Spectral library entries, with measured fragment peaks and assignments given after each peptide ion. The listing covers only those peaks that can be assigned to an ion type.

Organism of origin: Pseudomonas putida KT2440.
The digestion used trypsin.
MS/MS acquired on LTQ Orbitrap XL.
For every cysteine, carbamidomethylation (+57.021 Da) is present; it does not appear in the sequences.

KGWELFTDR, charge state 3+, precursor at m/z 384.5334
84.081, 314 immonium K-NH3
86.097, 692 immonium L/I
102.055, 28 immonium E
120.081, 1000 immonium F
158.093, 13 y1-NH3
159.091, 13 immonium W
175.119, 489 y1
244.109, 31 int GW
290.145, 80 y2
391.193, 487 y3
483.237, 72 b4-H2O
501.244, 192 b4
520.253, 100 y4-H2O
538.260, 340 y4
596.313, 28 b5-H2O
614.328, 147 b5
Chance of being right: 99%